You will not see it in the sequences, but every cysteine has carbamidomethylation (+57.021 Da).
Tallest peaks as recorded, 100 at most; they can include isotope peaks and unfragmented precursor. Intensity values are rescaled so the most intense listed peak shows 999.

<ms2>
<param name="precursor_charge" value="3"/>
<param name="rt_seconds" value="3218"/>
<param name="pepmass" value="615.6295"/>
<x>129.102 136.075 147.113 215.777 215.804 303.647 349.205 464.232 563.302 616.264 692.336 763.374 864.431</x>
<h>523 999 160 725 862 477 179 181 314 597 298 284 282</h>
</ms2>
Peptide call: SGTELTQYTTAEVDTTK
Match probability: 90%
PTMs: none
Theoretical neutral mass: 1843.8687 Da
Precursor mass error: -1.1 ppm
Share of listed intensity explained: 55%
Neutral mass: 1843.867 Da
Matched peaks: 136.075 imm Y, 129.102 y1-18, 563.302 y5, 692.336 y6, 763.374 y7, 864.431 y8, 464.232 y4, 349.205 y3, 147.113 y1

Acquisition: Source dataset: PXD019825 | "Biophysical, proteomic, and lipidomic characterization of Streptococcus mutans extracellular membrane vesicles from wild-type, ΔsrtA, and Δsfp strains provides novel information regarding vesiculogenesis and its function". Sample species: Streptococcus mutans serotype C. Recorded for this sample: material: cytoplasmic membrane; medium: Terleckyj defined medium; genotype: srtA deletion. The proteins underwent trypsin digestion. Instrument = Q Exactive HF.